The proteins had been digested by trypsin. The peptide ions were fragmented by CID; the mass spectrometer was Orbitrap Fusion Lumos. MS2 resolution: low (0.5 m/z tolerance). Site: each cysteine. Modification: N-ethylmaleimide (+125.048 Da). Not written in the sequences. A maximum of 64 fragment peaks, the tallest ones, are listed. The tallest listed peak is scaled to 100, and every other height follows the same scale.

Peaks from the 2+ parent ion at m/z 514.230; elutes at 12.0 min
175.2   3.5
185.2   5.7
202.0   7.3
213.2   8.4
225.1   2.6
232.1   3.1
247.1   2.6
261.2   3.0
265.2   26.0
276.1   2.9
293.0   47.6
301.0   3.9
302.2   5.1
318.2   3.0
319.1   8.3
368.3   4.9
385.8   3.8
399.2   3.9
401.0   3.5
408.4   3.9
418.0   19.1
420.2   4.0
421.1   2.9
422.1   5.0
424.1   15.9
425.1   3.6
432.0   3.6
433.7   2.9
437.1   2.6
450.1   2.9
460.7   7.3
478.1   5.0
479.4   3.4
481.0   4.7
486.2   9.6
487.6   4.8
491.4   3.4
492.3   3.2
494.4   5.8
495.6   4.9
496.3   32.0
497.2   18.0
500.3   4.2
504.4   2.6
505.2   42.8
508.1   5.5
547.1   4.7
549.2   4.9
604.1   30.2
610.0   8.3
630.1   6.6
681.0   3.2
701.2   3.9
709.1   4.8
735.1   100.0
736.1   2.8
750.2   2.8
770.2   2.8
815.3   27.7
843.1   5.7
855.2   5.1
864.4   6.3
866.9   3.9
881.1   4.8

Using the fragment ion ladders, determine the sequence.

The precursor at m/z 514.230, charge 2+, has a neutral mass of 1026.445 Da.

y ladder, starting at 19.018 for water plus a proton, read from the C-terminus:
y1 175.2: +156.2 = R
y2 232.1: +56.9 = G
y3 319.1: +87.0 = S
y4 418.0: +98.9 = V
y ion 604.1: +186.1 = a gap that may be W, or A + D, or E + G, or S + V (this step gives no order)
y ion 735.1: +131.0 = M
Beyond the last y ion, up to the whole peptide (MH+): 292.4 = a gap that may be E + Y (this step gives no order)

Stepping through the b ions from the N-terminus, beginning from a proton (1.007):
b2 293.0: +292.0 = a gap that may be E + Y (this step gives no order)
b3 424.1: +131.1 = M
b4 481.0: +56.9 = G
b5 610.0: +129.0 = E
b6 709.1: +99.1 = V
The whole peptide (MH+ - H2O) lies 300.3 above the last b ion, matching a gap that may be H + Y, or N + W (this step gives no order)

Combined: <gap 292.0>MGEVSGR. These steps give only the mass of each gap.

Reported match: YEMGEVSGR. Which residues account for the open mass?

292.0: YE, 292.106 by calculation
Its calculated mass is 1026.444 Da, and the precursor gives 1026.445.

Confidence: 99%
Matched peaks: 735.1: y7, 293.0: b2, 505.2: precursor-H2O++, 604.1: y6, 265.2: a2 or y5-H2O++, 418.0: y4, 424.1: b3, 319.1: y3, 610.0: b5, 709.1: b6, 481.0: b4, 301.0: y3-H2O, 425.1: b3 iso1, 175.2: y1, 232.1: y2, 736.1: y7 iso1